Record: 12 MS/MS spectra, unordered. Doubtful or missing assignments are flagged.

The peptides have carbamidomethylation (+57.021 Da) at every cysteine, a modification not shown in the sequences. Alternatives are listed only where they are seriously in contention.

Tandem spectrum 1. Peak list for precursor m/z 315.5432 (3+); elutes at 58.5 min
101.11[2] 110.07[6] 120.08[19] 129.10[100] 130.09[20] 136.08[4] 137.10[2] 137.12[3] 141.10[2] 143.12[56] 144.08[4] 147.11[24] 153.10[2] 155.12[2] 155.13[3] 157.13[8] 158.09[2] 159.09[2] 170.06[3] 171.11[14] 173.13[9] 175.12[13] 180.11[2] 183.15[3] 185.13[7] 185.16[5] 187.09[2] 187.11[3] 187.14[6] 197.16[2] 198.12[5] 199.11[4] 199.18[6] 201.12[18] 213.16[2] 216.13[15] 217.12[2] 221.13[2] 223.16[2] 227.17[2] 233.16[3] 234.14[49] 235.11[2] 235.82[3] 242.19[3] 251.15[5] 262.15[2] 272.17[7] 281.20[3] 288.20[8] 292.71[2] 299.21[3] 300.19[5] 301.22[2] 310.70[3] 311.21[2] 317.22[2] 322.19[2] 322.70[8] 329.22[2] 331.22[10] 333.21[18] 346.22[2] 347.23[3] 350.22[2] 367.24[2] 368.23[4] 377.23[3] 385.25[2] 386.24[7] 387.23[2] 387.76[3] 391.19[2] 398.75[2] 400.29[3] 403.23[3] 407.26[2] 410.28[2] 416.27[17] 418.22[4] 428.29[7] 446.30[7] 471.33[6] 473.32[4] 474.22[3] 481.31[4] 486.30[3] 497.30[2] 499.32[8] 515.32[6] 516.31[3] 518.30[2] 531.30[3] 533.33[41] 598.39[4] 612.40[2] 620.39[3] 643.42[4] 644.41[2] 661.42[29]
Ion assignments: 101.11 is immonium K | 129.10 is y1-H2O | 130.09 is y1-NH3 | 143.12 is a2 | 147.11 is y1 | 153.10 is b2-H2O | 171.11 is b2 | 173.13 is SL-CO internal | 185.16 is LV-CO internal | 187.11 is VS internal | 201.12 is SL internal | 213.16 is LV internal | 216.13 is y2-H2O | 217.12 is y2-NH3 | 234.14 is y2 | 242.19 is LK internal | 299.21 is GLK internal | 300.19 is SLV internal | 311.21 is LKS-H2O internal | 322.70 is y6-NH3++ | 329.22 is LKS internal | 331.22 is y6++ | 333.21 is y3 | 386.24 is GLKS internal | 387.76 is y7++ | 407.26 is y8-H2O++ | 416.27 is y8++ | 428.29 is y4-H2O | 446.30 is y4 | 471.33 is a5 | 481.31 is b5-H2O | 499.32 is b5 | 515.32 is y5-H2O | 533.33 is y5 | 643.42 is y6-H2O | 661.42 is y6
Candidate: LGLKSLVSK
Confidence: 0.80
Other possibilities: LGIKSLVSK 0.15
I/L variants: identical fragment masses.

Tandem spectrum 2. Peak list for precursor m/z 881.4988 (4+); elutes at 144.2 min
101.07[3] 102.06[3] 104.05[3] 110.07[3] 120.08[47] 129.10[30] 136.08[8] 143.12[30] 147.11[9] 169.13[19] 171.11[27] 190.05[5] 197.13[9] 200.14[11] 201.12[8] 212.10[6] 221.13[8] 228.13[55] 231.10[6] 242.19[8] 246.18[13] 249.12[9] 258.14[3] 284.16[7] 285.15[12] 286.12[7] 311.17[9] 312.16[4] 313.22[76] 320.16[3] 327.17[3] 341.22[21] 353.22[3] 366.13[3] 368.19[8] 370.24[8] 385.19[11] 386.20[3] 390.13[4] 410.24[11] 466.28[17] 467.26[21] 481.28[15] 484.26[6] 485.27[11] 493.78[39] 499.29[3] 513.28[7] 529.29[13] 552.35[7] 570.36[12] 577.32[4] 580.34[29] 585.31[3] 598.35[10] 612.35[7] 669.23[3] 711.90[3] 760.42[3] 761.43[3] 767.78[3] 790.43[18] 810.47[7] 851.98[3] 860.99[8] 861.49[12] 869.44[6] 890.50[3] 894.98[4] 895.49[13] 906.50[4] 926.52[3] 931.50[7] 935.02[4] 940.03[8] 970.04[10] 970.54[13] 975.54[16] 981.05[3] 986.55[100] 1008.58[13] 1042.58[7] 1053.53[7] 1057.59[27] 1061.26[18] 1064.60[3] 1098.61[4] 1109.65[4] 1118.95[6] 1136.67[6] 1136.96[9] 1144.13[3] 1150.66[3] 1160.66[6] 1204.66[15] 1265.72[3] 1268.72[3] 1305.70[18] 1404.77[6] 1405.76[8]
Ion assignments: 102.06 is immonium E | 104.05 is immonium M | 120.08 is immonium F | 129.10 is y1-H2O | 143.12 is a2 | 147.11 is y1 | 169.13 is VP-CO internal | 171.11 is b2 | 197.13 is VP internal | 200.14 is a3 | 201.12 is TV internal | 221.13 is TF-CO internal | 228.13 is b3 | 231.10 is ET internal | 242.19 is LK internal | 246.18 is y2 | 249.12 is TF internal | 258.14 is GTV internal | 285.15 is GGIG internal | 286.12 is PGM internal | 311.17 is PVN internal | 313.22 is a4 | 320.16 is TFA internal | 341.22 is b4 | 353.22 is VPVG internal | 385.19 is PGMV internal | 410.24 is PVNV internal | 481.28 is b6-H2O | 484.26 is PGMVV internal | 485.27 is y9-NH3++ | 493.78 is y9++ | 499.29 is b6 | 529.29 is y10++ | 570.36 is a7 | 577.32 is y5 | 580.34 is b7-H2O | 585.31 is PGMVVT internal | 598.35 is b7 | 790.43 is y7 | 894.98 is y17++ | 895.49 is y17++ M+1 | 975.54 is y28+++ | 986.55 is y9 | 1008.58 is y29+++ | 1057.59 is y10 | 1061.26 is y31+++ | 1136.96 is y34+++ | 1150.66 is b24-H2O++ | 1204.66 is y11 | 1268.72 is b26++ | 1305.70 is y12 | 1404.77 is y13 | 1405.76 is y27-NH3++
Candidate: IGGIGTVPVGRVETGVLKPGMVVTFAPVNVTTEVK via the M+1 peak
Confidence: 0.90

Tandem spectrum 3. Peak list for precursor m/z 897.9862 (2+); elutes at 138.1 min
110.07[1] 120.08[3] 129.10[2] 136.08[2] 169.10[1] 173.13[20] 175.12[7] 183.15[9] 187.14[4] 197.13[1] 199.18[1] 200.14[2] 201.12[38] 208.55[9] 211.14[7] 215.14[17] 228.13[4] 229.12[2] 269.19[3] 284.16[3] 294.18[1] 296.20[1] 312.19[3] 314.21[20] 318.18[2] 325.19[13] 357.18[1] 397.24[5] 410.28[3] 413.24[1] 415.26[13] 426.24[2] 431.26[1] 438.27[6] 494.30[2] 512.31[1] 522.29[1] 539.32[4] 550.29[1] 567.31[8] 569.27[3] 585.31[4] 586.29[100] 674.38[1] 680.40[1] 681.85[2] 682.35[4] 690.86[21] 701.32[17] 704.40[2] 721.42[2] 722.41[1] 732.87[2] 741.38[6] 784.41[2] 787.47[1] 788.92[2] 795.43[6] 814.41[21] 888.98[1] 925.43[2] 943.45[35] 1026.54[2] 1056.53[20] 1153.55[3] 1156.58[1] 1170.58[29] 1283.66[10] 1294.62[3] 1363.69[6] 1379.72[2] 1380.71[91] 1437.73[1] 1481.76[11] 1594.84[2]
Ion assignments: 173.13 is a2 | 175.12 is y1 | 183.15 is PL-CO internal | 187.14 is LT-CO internal | 197.13 is LT-H2O internal | 200.14 is LN-CO internal | 201.12 is b2 | 211.14 is PL internal | 215.14 is LT internal | 228.13 is LN internal | 229.12 is ID internal | 294.18 is LTP-H2O internal | 296.20 is b3-H2O | 312.19 is LTP internal | 314.21 is b3 | 325.19 is PLN internal | 357.18 is NLE internal | 397.24 is b4-H2O | 415.26 is b4 | 426.24 is TPLN internal | 438.27 is PLNL internal | 494.30 is b5-H2O | 512.31 is b5 | 567.31 is PLNLE internal | 569.27 is y5-NH3 | 586.29 is y5 | 680.40 is PLNLEI internal | 681.85 is y12-H2O++ | 682.35 is y12-NH3++ | 690.86 is y12++ | 701.32 is y6 | 721.42 is b7-H2O | 722.41 is b7-NH3 | 732.87 is y13-NH3++ | 741.38 is y13++ | 788.92 is y14-H2O++ | 814.41 is y7 | 888.98 is prec-H2O++ | 925.43 is y8-H2O | 943.45 is y8 | 1056.53 is y9 | 1153.55 is y10-NH3 | 1170.58 is y10 | 1283.66 is y11 | 1363.69 is y12-NH3 | 1380.71 is y12 | 1481.76 is y13 | 1594.84 is y14
Candidate: SLLTPLNLEIDPNAQ[+0.9840]R
Confidence: 0.65
Other possibilities: SLLTPLNLEIDPN[+0.9840]AQR 0.35
Too few site-determining ions to place the modification firmly.

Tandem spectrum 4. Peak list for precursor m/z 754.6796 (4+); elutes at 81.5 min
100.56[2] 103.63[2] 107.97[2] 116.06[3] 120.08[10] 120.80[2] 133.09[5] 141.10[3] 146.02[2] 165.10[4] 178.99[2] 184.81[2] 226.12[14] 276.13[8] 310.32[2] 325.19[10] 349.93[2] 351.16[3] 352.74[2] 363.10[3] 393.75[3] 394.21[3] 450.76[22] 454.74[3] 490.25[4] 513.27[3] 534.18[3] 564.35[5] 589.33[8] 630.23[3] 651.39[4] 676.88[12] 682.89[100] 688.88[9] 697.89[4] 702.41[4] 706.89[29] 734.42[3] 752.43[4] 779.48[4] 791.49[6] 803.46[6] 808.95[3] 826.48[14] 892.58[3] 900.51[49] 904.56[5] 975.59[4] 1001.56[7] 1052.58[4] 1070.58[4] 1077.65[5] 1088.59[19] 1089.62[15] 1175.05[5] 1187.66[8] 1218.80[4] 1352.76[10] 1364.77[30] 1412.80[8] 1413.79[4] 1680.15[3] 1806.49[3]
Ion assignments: 120.08 is immonium F | 325.19 is VPQ internal | 450.76 is y8++ | 490.25 is y4 | 513.27 is PQVST internal | 589.33 is y5 | 688.88 is b11++ | 697.89 is y13-H2O++ | 702.41 is y6 | 706.89 is y13++ | 803.46 is y7 | 900.51 is y8 | 1001.56 is y9 | 1070.58 is y10-H2O | 1088.59 is y10 | 1187.66 is y11 | 1412.80 is b25-NH3++
Candidate: [+42.0106]-FQNALLVRYTKKVPQVSTPTLVEVSR
Confidence: 0.90

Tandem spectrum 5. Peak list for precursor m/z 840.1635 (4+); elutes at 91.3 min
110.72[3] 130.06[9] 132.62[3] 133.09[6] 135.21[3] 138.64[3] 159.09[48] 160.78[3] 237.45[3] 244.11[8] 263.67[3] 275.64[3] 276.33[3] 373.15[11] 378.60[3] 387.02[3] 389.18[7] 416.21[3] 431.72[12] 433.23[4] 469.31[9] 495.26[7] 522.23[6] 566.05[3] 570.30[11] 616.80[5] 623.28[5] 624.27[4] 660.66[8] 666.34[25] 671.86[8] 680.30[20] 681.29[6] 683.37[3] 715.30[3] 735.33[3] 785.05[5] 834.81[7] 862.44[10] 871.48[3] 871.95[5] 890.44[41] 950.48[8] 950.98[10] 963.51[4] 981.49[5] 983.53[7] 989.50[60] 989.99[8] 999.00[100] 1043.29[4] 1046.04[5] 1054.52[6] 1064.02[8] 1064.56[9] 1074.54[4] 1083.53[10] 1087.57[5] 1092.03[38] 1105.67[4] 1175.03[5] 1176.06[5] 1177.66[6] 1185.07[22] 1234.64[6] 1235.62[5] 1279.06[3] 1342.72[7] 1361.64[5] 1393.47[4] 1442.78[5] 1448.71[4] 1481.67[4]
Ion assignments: 159.09 is immonium W | 244.11 is WG internal | 373.15 is WGE internal | 389.18 is b7++ | 416.21 is y4-NH3 | 433.23 is y4 | 495.26 is b9++ | 522.23 is b4 | 570.30 is y5 | 616.80 is b11++ | 623.28 is b5 | 666.34 is y18+++ | 680.30 is b6 | 862.44 is y15-H2O++ | 890.44 is b8 | 950.48 is y17++ | 950.98 is y17++ M+1 | 989.50 is b9 | 989.99 is y18-H2O++ | 999.00 is y18++ | 1054.52 is y19-H2O++ | 1083.53 is y20-NH3++ | 1092.03 is y20++ | 1176.06 is y21-H2O++ | 1185.07 is y21++ | 1234.64 is y10 | 1361.64 is b12
Candidate: [+42.0106]-VDHQTGPIVWGEPGTNGQHAFYQLIHQGTK
Confidence: 0.90

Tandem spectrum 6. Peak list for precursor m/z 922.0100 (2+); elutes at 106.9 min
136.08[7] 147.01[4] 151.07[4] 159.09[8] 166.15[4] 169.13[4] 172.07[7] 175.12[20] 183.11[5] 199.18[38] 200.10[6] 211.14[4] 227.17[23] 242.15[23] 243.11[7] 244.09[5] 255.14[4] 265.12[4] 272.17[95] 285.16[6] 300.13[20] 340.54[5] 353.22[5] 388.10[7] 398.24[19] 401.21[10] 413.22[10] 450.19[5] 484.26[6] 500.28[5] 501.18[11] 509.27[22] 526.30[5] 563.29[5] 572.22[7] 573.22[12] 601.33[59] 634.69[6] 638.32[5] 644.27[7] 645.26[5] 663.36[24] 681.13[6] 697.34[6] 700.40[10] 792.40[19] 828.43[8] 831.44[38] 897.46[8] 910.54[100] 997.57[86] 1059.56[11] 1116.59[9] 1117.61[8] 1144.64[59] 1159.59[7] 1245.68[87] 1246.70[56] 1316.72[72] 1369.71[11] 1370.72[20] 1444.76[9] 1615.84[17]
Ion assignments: 172.07 is GN internal | 175.12 is y1 | 199.18 is a2 | 200.10 is QA internal | 211.14 is PI internal | 227.17 is b2 | 243.11 is NQ internal | 255.14 is y2-NH3 | 272.17 is y2 | 285.16 is LGN internal | 300.13 is GNQ internal | 398.24 is b4 | 401.21 is y3 | 413.22 is LGNQ internal | 500.28 is y4 | 509.27 is b5-NH3 | 526.30 is b5 | 601.33 is y5 | 700.40 is y6 | 828.43 is b8-NH3 | 910.54 is y8 | 997.57 is y9 | 1144.64 is y10 | 1245.68 is y11 | 1316.72 is y12 | 1444.76 is y13 | 1615.84 is y15
Candidate: LLGNQATFSPIVTVEPR via the M+1 peak
Confidence: 0.90

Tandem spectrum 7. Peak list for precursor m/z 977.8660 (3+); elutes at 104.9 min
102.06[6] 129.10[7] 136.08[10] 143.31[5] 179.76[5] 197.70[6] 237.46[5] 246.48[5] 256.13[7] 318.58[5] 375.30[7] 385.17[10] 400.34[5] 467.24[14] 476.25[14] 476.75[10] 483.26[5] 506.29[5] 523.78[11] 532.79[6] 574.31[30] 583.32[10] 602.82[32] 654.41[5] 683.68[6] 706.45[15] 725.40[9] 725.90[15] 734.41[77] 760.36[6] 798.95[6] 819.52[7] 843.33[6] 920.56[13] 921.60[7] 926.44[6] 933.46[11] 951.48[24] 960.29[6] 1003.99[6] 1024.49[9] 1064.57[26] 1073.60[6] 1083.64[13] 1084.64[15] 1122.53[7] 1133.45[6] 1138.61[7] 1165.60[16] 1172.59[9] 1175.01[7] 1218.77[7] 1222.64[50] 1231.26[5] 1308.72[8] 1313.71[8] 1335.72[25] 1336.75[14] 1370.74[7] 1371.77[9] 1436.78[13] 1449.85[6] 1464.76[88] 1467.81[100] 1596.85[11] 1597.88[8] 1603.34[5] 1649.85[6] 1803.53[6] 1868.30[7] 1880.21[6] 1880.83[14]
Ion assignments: 102.06 is immonium E | 129.10 is y1-H2O | 136.08 is immonium Y | 256.13 is PGT internal | 385.17 is EPGT internal | 467.24 is b9-H2O++ | 476.25 is b9++ | 523.78 is b10-H2O++ | 532.79 is b10++ | 574.31 is b11-H2O++ | 583.32 is b11++ | 602.82 is b12-H2O++ | 706.45 is y6 | 725.40 is y13-H2O++ | 725.90 is y13-NH3++ | 734.41 is y13++ | 819.52 is y7 | 933.46 is b9-H2O | 951.48 is b9 | 1064.57 is b10 | 1083.64 is y9 | 1084.64 is y9 M+1 | 1165.60 is b11 | 1222.64 is b12 | 1335.72 is b13 | 1370.74 is y12 | 1436.78 is a14 | 1464.76 is b14 | 1467.81 is y13 | 1596.85 is y14
Candidate: [+42.0106]-PRPGVTEATITGLEPGTEYTIYVIALK
Confidence: 0.90

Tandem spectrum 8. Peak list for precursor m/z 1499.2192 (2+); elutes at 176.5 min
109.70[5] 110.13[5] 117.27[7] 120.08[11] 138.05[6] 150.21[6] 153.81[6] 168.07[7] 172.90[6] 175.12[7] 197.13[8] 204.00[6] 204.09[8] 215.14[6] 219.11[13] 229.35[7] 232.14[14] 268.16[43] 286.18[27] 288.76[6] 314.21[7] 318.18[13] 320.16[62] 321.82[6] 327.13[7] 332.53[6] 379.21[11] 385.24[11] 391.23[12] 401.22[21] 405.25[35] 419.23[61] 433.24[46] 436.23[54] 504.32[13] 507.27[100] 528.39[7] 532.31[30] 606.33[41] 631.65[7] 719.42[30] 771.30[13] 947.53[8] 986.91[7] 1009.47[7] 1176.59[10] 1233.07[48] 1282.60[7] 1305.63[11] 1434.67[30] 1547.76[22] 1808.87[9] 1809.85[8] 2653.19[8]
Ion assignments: 120.08 is immonium F | 175.12 is y1 | 197.13 is b2-H2O | 215.14 is b2 | 219.11 is AF internal | 232.14 is y2 | 268.16 is b3-H2O | 286.18 is b3 | 318.18 is AFV internal | 320.16 is TAF internal | 327.13 is PND internal | 379.21 is y3 | 405.25 is a4 | 419.23 is TAFV internal | 433.24 is b4 | 436.23 is y4 | 504.32 is a5 | 507.27 is y5 | 532.31 is b5 | 606.33 is y6 | 719.42 is y7 | 947.53 is y9 | 1176.59 is y11 | 1233.07 is y22++ | 1282.60 is y23++ | 1305.63 is y12 | 1434.67 is y13 | 1547.76 is y14 | 1808.87 is y16
Candidate: ITAFVPNDGCLNFIEENDEVLVAGFGR via the M+1 peak
Confidence: 0.70
Other possibilities: ITAFVPN[+0.9840]DGCLNFIEENDEVLVAGFGR 0.10; none of these 0.20
The 1 Da shift has two readings: isotope or deamidation.

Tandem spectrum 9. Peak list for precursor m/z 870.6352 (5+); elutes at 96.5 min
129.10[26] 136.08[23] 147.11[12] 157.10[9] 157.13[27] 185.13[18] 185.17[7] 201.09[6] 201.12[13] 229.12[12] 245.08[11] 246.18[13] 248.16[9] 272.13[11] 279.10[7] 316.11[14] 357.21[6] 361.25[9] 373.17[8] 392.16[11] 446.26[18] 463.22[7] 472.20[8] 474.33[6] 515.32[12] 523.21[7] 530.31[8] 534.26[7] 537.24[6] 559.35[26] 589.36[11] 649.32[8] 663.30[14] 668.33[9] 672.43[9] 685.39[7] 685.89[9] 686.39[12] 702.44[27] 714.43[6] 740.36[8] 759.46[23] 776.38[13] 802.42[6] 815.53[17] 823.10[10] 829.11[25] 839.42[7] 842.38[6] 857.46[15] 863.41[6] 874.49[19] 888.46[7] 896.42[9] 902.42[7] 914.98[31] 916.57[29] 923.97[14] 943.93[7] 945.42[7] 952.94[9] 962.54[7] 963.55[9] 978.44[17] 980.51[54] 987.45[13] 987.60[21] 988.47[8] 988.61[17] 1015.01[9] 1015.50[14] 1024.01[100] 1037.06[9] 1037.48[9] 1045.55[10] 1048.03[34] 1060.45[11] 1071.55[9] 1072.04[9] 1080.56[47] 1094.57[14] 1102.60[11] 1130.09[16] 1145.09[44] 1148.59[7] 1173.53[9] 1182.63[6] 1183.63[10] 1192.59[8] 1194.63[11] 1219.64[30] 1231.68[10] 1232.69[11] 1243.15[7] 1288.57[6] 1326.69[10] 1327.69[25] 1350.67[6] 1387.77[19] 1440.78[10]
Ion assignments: 129.10 is y1-H2O | 136.08 is immonium Y | 147.11 is y1 | 157.13 is a2 | 185.13 is b2 | 201.09 is AE internal | 201.12 is LS internal | 229.12 is LD internal | 246.18 is y2 | 279.10 is YD internal | 316.11 is DAE internal | 357.21 is y3-H2O | 446.26 is y4 | 463.22 is b4 | 534.26 is b5 | 559.35 is y5 | 663.30 is b6 | 672.43 is y6 | 759.46 is y7 | 776.38 is b7 | 857.46 is y15++ | 863.41 is b8 | 874.49 is y8 | 902.42 is b16++ | 914.98 is y16++ | 943.93 is b17-H2O++ | 952.94 is b17++ | 987.45 is b18-H2O++ | 1015.01 is y18-H2O++ | 1015.50 is y18-NH3++ | 1024.01 is y18++ | 1037.48 is b19-NH3++ | 1071.55 is y19-H2O++ | 1072.04 is y19-NH3++ | 1080.56 is y19++ | 1102.60 is y10 | 1130.09 is y20++
Candidate: ALYDAELSQMQTHISDTSVVLSMDNNRNLDLDSIIAEVK
Confidence: 0.99

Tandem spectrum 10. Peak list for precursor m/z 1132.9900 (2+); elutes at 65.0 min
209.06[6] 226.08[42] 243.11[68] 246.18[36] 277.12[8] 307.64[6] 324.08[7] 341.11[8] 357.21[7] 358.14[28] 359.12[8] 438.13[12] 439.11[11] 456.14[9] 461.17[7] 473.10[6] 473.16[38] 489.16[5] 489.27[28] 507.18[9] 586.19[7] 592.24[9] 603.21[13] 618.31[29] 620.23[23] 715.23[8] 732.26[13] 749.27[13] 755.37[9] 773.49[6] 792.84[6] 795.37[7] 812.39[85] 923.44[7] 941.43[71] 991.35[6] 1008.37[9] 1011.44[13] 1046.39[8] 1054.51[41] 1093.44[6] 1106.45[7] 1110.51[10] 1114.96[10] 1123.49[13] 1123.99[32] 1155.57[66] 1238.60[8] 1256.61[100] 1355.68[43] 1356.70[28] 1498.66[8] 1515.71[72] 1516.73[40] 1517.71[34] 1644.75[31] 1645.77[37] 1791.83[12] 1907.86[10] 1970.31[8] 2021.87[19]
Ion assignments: 226.08 is b2-NH3 | 243.11 is b2 | 246.18 is y2 | 277.12 is FE internal | 341.11 is b3-NH3 | 357.21 is y3-H2O | 358.14 is b3 | 359.12 is QDD internal | 456.14 is b4-NH3 | 473.16 is b4 | 489.27 is y4 | 507.18 is DDFE internal | 592.24 is a5 | 603.21 is b5-NH3 | 618.31 is y5 | 620.23 is b5 | 732.26 is b6-NH3 | 749.27 is b6 | 755.37 is y6 | 795.37 is y7-NH3 | 812.39 is y7 | 941.43 is y8 | 991.35 is b8-NH3 | 1008.37 is b8 | 1011.44 is y17++ | 1054.51 is y9 | 1123.49 is prec-H2O++ | 1123.99 is prec-NH3++ | 1155.57 is y10 | 1238.60 is y11-H2O | 1256.61 is y11 | 1355.68 is y12 | 1515.71 is y13 | 1644.75 is y14 | 1791.83 is y15 | 2021.87 is y17
Candidate: NQDDFECVTTLEGHENEVK via the M+1 peak
Confidence: 0.90

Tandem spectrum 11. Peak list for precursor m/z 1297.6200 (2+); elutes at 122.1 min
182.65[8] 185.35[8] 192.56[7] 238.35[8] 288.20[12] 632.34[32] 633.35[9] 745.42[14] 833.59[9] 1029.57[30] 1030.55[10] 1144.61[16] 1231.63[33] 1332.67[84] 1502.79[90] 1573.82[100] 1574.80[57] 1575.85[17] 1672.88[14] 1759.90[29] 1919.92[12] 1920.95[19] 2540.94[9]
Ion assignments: 288.20 is y2 | 632.34 is y5 | 745.42 is y6 | 1029.57 is y9 | 1144.61 is y10 | 1231.63 is y11 | 1332.67 is y12 | 1502.79 is y14 | 1573.82 is y15 | 1672.88 is y16 | 1759.90 is y17
Candidate: LNEDMACSVAGITSDANVLTNELR via the M+1 peak
Confidence: 0.85
Other possibilities: LN[+0.9840]EDMACSVAGITSDANVLTNELR 0.05
The 1 Da shift has two readings: isotope or deamidation.

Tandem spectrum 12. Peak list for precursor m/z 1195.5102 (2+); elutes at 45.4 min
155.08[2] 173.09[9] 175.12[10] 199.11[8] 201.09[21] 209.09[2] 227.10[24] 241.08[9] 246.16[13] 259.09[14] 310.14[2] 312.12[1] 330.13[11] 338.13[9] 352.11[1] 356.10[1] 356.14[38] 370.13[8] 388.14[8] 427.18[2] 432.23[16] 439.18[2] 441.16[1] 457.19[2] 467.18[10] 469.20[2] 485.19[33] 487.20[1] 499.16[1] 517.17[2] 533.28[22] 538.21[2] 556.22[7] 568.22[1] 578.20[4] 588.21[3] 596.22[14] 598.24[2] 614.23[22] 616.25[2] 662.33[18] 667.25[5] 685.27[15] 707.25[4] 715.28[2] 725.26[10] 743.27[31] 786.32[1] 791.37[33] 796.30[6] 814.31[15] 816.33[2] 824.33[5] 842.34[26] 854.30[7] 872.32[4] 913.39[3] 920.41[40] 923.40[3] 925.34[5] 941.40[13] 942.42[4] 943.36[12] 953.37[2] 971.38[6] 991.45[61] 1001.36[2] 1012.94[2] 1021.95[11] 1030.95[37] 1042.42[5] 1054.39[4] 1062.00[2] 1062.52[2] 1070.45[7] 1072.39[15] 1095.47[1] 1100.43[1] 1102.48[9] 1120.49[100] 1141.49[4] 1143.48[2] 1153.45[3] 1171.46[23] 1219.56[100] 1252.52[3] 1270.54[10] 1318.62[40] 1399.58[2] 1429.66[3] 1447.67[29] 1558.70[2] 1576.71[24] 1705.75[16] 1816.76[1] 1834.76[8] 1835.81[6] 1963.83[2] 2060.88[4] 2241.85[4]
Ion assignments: 173.09 is a2 | 175.12 is y1 | 199.11 is EP-CO internal | 201.09 is b2 | 209.09 is EP-H2O internal | 227.10 is EP internal | 241.08 is EE-H2O internal | 246.16 is y2 | 259.09 is EE internal | 312.12 is b3-H2O | 330.13 is b3 | 338.13 is EEP-H2O internal | 356.14 is EEP internal | 370.13 is EEE-H2O internal | 388.14 is EEE internal | 427.18 is b4 | 432.23 is y3 | 485.19 is EEPE internal | 487.20 is EEEV internal | 517.17 is EEEE internal | 533.28 is y4 | 538.21 is b5-H2O | 556.22 is b5 | 614.23 is PEEEE internal | 662.33 is y5 | 667.25 is b6-H2O | 685.27 is b6 | 743.27 is PEEEEE internal | 791.37 is y6 | 796.30 is b7-H2O | 814.31 is b7 | 920.41 is y7 | 925.34 is b8-H2O | 943.36 is b8 | 991.45 is y8 | 1021.95 is y17-H2O++ | 1030.95 is y17++ | 1054.39 is b9-H2O | 1072.39 is b9 | 1095.47 is y18++ | 1102.48 is y9-H2O | 1120.49 is y9 | 1153.45 is b10-H2O | 1171.46 is b10 | 1219.56 is y10 | 1252.52 is b11-H2O | 1270.54 is b11 | 1318.62 is y11 | 1399.58 is b12 | 1429.66 is y12-H2O | 1447.67 is y12 | 1558.70 is y13-H2O | 1576.71 is y13 | 1705.75 is y14 | 1963.83 is y16 | 2060.88 is y17
Candidate: AEEPEEEEEVVEAEEETWAR
Confidence: 0.99

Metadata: The sample is from Homo sapiens. Digestion of the proteins employed trypsin. Fragmentation | HCD.